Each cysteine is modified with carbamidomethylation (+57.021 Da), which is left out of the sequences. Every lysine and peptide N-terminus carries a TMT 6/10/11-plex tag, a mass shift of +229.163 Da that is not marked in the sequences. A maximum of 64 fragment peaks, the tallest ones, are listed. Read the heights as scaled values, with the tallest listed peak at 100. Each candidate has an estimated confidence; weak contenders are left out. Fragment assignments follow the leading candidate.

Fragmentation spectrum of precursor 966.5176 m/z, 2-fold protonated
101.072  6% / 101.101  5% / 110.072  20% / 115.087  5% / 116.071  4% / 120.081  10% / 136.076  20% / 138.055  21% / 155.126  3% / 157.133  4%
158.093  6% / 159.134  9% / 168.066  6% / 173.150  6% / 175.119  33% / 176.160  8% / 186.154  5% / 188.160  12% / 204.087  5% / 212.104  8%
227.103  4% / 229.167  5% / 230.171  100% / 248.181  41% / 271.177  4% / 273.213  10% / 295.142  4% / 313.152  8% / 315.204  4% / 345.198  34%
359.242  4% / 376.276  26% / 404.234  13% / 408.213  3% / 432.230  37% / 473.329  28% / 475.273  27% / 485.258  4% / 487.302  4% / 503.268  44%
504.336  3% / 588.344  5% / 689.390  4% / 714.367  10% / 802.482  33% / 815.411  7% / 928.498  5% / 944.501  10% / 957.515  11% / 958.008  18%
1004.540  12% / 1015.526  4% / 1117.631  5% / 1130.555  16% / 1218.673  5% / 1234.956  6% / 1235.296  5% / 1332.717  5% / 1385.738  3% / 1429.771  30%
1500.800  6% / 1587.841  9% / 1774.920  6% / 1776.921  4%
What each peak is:
175.119	y(1)
359.242	y(3)
487.302	y(4)
588.344	y(5)
689.390	y(6)
802.482	y(7)
1004.540	y(9)
1117.631	y(10)
1218.673	y(11)
1332.717	y(12)
1429.771	y(13)
1500.800	y(14)
1587.841	y(15)
345.198	b(1)
432.230	b(2)
503.268	b(3)
714.367	b(5)
815.411	b(6)
928.498	b(7)
1015.526	b(8)
1130.555	b(9)
158.093	y(1)-NH3
271.177	y(2)-NH3
485.258	b(3)-H2O
404.234	a(2)
475.273	a(3)
957.515	precursor-H2O 2+
958.008	precursor-NH3 2+
212.104	int(PN)
295.142	int(PNT-H2O)
313.152	int(PNT)
101.072	imm(Q)
230.171	whole tag
Best hit: DSAPNTLSDLTTQALR
Confidence: confident, 99%
Modifications: only the fixed ones
Chemical formula: C78[13C]4H139N22[15N]O30
Error: +2.3 ppm
Matched intensity: 63%
Backbone bonds with an ion: 14 of 15
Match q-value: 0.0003
Taxon: Bos taurus
Stretches of unproven order: A14-L15

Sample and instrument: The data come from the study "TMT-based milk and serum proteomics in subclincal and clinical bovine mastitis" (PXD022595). Organism(s): Bos taurus. Conditions of this sample: material: serum. The proteins had been digested by trypsin. The peptides were measured on Q Exactive.